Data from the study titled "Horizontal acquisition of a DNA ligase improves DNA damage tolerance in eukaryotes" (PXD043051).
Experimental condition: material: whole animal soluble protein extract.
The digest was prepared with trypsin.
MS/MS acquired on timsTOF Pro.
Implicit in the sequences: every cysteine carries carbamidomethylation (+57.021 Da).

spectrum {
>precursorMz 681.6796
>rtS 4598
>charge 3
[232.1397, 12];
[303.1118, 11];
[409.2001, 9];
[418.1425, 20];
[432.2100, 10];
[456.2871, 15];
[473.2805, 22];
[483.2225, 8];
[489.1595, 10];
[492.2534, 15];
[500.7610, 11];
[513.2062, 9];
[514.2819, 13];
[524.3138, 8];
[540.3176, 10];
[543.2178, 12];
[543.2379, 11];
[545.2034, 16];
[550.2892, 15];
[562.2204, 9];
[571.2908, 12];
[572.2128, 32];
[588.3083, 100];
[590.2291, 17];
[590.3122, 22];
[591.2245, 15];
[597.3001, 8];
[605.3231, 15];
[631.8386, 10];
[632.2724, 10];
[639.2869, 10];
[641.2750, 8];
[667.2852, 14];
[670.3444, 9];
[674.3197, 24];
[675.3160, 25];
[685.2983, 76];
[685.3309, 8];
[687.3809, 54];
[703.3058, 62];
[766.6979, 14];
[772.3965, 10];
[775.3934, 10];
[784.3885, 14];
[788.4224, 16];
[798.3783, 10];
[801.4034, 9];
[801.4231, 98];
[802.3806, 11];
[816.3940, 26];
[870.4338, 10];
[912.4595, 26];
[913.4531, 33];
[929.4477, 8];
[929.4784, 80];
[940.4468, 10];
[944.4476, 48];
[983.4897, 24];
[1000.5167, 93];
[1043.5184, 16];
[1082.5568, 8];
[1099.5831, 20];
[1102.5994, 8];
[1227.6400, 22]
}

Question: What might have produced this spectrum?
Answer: AACDATLLQVAQNVDQIGR
Assignment confidence: very strong, 99%
Runners-up: none close

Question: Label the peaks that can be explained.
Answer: 588.3083 (y5), 801.4231 (y7), 1000.5167 (y9), 929.4784 (y8), 685.2983 (b7-H2O), 703.3058 (b7), 687.3809 (y6), 944.4476 (b9), 572.2128 (b6-H2O), 912.4595 (y8-NH3), 816.3940 (b8), 675.3160 (a7), 983.4897 (y9-NH3), 473.2805 (y4), 1227.6400 (y11), 418.1425 (b4), 1099.5831 (y10), 1043.5184 (b10), 492.2534 (y9-NH3^2), 605.3231 (y11-H2O^2), 784.3885 (y7-NH3), 232.1397 (y2), 303.1118 (b3), 500.7610 (y9^2), 798.3783 (b8-H2O), 670.3444 (y6-NH3), 1082.5568 (y10-NH3)

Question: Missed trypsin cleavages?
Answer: None were missed.

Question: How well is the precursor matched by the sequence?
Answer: The error is -2.2 ppm, given a calculated m/z of 681.6811.

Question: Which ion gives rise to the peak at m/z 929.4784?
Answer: m/z 929.4784 is due to y8, that is, the last 8 residues (QNVDQIGR), charge 1+.

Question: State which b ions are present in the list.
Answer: b3, b4, b7, b8, b9 and b10.